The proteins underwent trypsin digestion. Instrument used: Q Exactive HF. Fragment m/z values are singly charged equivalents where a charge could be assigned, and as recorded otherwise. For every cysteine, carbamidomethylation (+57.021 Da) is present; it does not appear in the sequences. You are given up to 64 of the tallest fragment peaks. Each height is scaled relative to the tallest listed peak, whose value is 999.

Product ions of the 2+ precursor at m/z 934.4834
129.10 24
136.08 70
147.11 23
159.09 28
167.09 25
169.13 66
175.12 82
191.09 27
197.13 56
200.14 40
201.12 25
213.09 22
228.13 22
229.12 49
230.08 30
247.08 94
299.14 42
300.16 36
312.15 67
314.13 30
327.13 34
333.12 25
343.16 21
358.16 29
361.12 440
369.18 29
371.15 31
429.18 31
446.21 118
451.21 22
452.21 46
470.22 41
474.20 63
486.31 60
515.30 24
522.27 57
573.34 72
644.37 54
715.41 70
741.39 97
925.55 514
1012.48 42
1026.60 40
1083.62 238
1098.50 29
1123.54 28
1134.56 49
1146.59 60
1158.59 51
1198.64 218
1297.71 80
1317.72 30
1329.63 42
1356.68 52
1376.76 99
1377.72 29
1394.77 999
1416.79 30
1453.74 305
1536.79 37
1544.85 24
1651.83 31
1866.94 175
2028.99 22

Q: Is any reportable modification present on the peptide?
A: None.

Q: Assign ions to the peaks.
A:
175.12,y1 +R
486.31,y4 +PLT
573.34,y5 +S
644.37,y6 +A
715.41,y7 +A
925.55,y9 +PL
1026.60,y10 +T
1083.62,y11 +G
1198.64,y12 +D
1297.71,y13 +V
1394.77,y14 +P
247.08,b2 +MD
361.12,b3 +N
474.20,b4 +L
1376.76,y14-H2O
333.12,a3
446.21,a4
169.13,internal-PV-CO
197.13,internal-PV
200.14,internal-NL-CO
228.13,internal-NL
230.08,internal-DN
312.15,internal-PVD
343.16,internal-DNL
369.18,internal-PVDG
470.22,internal-PVDGT

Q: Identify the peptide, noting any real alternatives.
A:
1. MDNLPVDGTPLAASPLTR (prob. 99%)

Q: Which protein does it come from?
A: Uncharacterized protein (SRIMR7_13490, A0ABY3Z0U0), residues 1 to 18.

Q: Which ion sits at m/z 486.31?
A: The signal at m/z 486.31 corresponds to y4, namely the last 4 residues (PLTR), charge 1+.